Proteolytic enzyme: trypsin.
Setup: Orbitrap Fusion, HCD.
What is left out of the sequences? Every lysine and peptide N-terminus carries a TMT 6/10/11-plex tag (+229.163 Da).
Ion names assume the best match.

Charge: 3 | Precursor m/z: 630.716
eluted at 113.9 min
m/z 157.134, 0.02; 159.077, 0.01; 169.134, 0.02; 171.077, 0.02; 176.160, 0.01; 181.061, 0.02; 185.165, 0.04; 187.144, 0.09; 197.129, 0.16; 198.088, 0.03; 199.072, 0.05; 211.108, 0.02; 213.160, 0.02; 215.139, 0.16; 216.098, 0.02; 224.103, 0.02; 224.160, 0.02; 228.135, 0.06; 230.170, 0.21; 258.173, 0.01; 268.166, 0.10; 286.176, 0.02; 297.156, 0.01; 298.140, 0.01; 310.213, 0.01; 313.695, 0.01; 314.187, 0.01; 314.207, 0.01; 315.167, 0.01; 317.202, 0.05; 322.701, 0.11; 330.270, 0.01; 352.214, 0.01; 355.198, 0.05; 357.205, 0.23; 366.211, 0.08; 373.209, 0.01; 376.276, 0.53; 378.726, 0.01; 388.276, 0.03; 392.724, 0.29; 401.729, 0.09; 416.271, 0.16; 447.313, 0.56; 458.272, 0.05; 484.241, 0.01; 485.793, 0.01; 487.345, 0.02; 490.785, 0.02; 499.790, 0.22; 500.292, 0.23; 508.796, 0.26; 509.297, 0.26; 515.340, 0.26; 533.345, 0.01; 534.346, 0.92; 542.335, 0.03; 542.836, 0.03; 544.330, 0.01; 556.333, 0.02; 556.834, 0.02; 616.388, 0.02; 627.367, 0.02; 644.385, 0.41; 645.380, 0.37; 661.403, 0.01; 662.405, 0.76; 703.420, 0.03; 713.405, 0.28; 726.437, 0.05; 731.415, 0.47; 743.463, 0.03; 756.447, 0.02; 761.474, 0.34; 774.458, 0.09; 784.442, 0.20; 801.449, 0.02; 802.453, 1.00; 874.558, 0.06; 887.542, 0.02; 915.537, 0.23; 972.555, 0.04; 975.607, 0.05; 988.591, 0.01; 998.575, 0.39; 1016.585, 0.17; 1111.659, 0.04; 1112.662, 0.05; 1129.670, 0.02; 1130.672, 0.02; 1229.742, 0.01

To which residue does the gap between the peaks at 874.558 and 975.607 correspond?
They sit 101.049 apart, and that matches threonine (T) (residue mass 101.048).

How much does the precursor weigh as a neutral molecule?
1889.126 Da, where the mass equals 3 times (m/z − 1.00728).

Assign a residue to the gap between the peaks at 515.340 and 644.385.
The residue mass of glutamate (E) is 129.043, which matches the gap of 129.045.

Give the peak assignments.
ion	m/z
y1 +K	376.28
y2 +A	447.31
y2²⁺	224.16
y3 +S	534.35
y4 +Q	662.41
y5 +V	761.47
y6 +L	874.56
y7 +T	975.61
b1 +S	317.20
b2 +V	416.27
b3 +V	515.34
b4 +E	644.39
b5 +S	731.42
b6 +A	802.45
b7 +I	915.54
b8 +T	1016.59
b9 +L	1129.67
y4-NH3	645.38
y4-H2O²⁺	322.70
y5-H2O	743.46
y10-NH3	1229.74
b5-H2O	713.41
b6-H2O	784.44
b8-H2O	998.58
b9-H2O	1111.66
a2	388.28
a3	487.35
a4	616.39
a5	703.42
a6	774.46
a7	887.54
a8	988.59
int SA	159.08
int LV-CO	185.17
int IT-CO	187.14
int IT-H2O	197.13
int QS-H2O	198.09
int LV	213.16
int IT	215.14
int QS	216.10
int VQ	228.14
int AIT-H2O	268.17
int AIT	286.18
int VQS-H2O	297.16
int TLV	314.21
int VQS	315.17
int SAIT	373.21
whole tag	230.17
b9-H2O M+1	1112.66
b9 M+1	1130.67

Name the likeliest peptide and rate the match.
1. SVVESAITLVQSAK	99%

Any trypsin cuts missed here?
Zero.

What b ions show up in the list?
b1, b2, b3, b4, b5, b6, b7, b8 and b9.

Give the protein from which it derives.
Rhea, isoform B (rhea, Q9VSL8), residues 1774 to 1787 (shared; other genes: 1).